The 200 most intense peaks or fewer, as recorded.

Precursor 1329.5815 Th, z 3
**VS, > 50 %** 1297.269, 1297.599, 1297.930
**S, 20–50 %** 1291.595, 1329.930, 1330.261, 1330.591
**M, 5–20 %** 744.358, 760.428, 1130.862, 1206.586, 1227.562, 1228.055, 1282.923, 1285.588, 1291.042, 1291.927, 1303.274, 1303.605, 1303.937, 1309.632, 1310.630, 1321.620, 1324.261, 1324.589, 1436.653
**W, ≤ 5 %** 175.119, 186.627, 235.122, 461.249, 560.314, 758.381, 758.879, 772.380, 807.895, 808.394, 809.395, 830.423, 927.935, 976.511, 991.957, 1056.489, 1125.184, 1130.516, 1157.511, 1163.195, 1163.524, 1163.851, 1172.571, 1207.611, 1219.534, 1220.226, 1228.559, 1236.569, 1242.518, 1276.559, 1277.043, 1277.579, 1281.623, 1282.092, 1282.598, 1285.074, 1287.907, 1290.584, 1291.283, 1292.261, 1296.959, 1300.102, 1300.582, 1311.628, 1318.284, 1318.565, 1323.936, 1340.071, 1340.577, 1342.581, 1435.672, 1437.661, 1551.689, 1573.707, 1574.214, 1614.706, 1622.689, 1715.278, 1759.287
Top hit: TGGIGDSRPPSFHPHAGGGS[Phospho]QENLDNDTETDSLVSAQR (0.90)
Formula: C160H249N52O66P | Bonds covered: 15 of 37 | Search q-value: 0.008 | From protein: Segment polarity protein dishevelled homolog DVL-3 (DVL3, Q92997) | Organism: Homo sapiens | Measured neutral mass: 3985.723 Da
Assignments: [(175.119, "y1+"), (235.122, "internal-HP"), (461.249, "y4+"), (560.314, "y5+"), (744.358, "b8+"), (760.428, "y7+"), (772.380, "b15++"), (807.895, "b16++"), (808.394, "b16++ iso1"), (927.935, "b20-H3PO4++"), (976.511, "y9+"), (991.957, "b21-H3PO4++"), (1056.489, "b22-H3PO4++"), (1172.571, "b12+"), (1206.586, "y11+"), (1227.562, "b25-H3PO4++"), (1228.055, "b25-H3PO4++ iso1"), (1228.559, "b25-H3PO4++ iso2"), (1276.559, "b25++"), (1290.584, "y25-H3PO4++"), (1291.042, "y24++"), (1291.595, "b13-H2O+"), (1309.632, "b13+"), (1310.630, "b13+ iso1"), (1311.628, "b13+ iso2"), (1321.620, "y12+"), (1323.936, "precursor-NH3+++"), (1324.261, "precursor-NH3+++ iso1"), (1324.589, "precursor-NH3+++ iso2"), (1435.672, "y13+"), (1573.707, "y29++"), (1574.214, "y29++ iso1")]

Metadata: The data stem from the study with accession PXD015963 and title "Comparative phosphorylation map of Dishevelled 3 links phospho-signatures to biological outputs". The sample derives from Homo sapiens. Experimental condition: strain: HEK293T; material: cells, anti-FLAG immunoprecipitate (DVL3 gel band); genotype: FLAG-DVL3 overexpression; treatment: Aurora A co-expression; extract: TiO2 phosphopeptide enrichment. Enzyme: trypsin. Instrument used: LTQ Orbitrap Elite. Fragmentation used: HCD.